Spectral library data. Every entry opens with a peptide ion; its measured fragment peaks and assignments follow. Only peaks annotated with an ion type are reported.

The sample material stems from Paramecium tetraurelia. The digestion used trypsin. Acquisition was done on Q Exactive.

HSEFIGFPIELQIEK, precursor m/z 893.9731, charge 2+
mz[101.072]=6 Q immonium / mz[110.072]=100 H immonium / mz[120.082]=11 F immonium
mz[130.085]=9 y1-NH3 / mz[147.113]=17 y1 / mz[183.150]=14 internal PI-CO
mz[211.145]=11 internal PI / mz[217.082]=6 internal SE / mz[225.099]=79 b2
mz[242.150]=13 internal LQ / mz[258.145]=19 y2-H2O / mz[276.156]=17 y2
mz[336.131]=12 b3-H2O / mz[340.189]=28 internal PIE / mz[353.182]=7 internal ELQ-H2O
mz[354.146]=29 b3 / mz[364.149]=10 internal SEF / mz[371.193]=10 internal ELQ
mz[389.242]=18 y3 / mz[453.270]=13 internal PIEL / mz[458.223]=9 b8++
mz[473.217]=16 a4 / mz[483.200]=9 b4-H2O / mz[499.286]=9 y4-H2O
mz[500.263]=5 y4-NH3 / mz[501.214]=43 b4 / mz[517.303]=19 y4
mz[581.329]=25 internal PIELQ / mz[586.302]=17 a5 / mz[596.280]=8 b5-H2O
mz[614.293]=34 b5 / mz[630.381]=25 y5 / mz[653.301]=4 b6-H2O
mz[671.314]=20 b6 / mz[694.413]=11 internal PIELQI / mz[759.423]=17 y6
mz[790.389]=21 a7 / mz[800.369]=16 b7-H2O / mz[818.383]=70 b7
mz[884.969]=27 precursor-H2O++ / mz[969.563]=65 y8 / mz[1028.518]=12 b9
mz[1116.626]=12 y9 / mz[1139.562]=4 b10-H2O / mz[1157.561]=23 b10
mz[1173.655]=50 y10 / mz[1270.637]=11 b11 / mz[1286.728]=21 y11
mz[1398.707]=14 b12 / mz[1433.793]=17 y12 / mz[1562.830]=8 y13
mz[1649.885]=5 y14
Estimated confidence: 99%